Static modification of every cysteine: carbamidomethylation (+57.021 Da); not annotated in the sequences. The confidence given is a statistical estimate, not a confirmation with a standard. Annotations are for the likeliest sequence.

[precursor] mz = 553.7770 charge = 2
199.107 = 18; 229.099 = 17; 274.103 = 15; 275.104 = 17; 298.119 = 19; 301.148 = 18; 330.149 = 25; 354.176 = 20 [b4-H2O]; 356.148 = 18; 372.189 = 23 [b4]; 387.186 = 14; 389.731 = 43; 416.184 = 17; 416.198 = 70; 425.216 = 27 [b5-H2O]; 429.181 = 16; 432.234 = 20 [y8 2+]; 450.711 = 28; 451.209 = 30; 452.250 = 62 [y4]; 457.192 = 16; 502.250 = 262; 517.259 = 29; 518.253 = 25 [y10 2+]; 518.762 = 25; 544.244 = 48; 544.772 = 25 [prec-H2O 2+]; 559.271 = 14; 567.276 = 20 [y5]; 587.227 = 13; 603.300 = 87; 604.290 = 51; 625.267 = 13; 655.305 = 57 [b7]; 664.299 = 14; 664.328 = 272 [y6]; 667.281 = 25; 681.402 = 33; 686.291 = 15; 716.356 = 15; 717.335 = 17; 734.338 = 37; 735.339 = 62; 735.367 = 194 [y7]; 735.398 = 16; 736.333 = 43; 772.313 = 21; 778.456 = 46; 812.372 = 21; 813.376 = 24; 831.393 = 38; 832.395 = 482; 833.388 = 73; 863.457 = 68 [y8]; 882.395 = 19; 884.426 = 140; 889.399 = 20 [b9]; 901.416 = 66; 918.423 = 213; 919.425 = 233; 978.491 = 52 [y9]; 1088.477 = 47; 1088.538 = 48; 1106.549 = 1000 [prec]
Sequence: AGDKAPDFSAK (prob. 0.99)
Mods: none
Elemental formula: C48H75N13O17
Calculated mass: 1105.5404 Da
Bond coverage: 8 of 10
Source protein: thioredoxin-dependent peroxiredoxin (CCNA_01745, A0A0H3C7B2)
Protein positions: 25-35
Taxon: Caulobacter vibrioides
Observed mass: 1105.539 Da
Probable second peptide in the scan: GESPMTPEEK, 2+, precursor 552.75. Ions: b3 274.103, y4 502.250, y5 603.300, y6 734.338, y7 831.393, y8 918.423

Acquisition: The sample was taken from Caulobacter vibrioides NA1000. Recorded for this sample: strain: NA1000; medium: PYE. The proteins underwent trypsin digestion. Instrument of acquisition: timsTOF Pro.